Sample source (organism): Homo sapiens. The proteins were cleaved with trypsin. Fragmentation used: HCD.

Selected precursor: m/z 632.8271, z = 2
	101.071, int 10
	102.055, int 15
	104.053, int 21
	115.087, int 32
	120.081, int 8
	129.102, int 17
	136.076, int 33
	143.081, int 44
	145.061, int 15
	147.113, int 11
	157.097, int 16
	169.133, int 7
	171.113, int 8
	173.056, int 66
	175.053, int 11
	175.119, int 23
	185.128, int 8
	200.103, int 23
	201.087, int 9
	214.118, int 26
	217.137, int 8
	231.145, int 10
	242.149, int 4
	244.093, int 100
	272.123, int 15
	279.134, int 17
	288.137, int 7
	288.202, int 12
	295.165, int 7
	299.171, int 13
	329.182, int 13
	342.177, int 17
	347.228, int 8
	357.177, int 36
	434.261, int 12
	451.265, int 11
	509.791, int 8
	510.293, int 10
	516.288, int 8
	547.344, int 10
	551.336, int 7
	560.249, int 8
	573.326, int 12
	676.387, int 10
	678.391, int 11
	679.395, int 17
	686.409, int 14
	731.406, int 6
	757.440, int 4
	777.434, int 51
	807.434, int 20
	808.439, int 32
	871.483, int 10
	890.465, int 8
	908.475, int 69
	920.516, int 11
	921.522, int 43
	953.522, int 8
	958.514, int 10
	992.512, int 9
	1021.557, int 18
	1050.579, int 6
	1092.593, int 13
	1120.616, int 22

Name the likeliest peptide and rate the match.
1. [Carbamyl]-EALMTELSTVK | very strong

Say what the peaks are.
{"y1": 147.113, "y3": 347.228, "y4": 434.261, "y5": 547.344, "y6": 676.387, "y7": 777.434, "y8": 908.475, "y9": 1021.557, "y10": 1092.593, "b1": 173.056, "b2": 244.093, "b3": 357.177, "y1-H2O": 129.102, "y8-H2O": 890.465, "a1": 145.061, "a3": 329.182, "int(AL)": 185.128, "Imm-E": 102.055, "Imm-M": 104.053}

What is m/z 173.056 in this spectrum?
The ion observed at m/z 173.056 is b1. It represents the first residue (E), charge 1+.

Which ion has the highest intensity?
Peak m/z 244.093 -> b2: the first 2 residues (EA), charge 1+.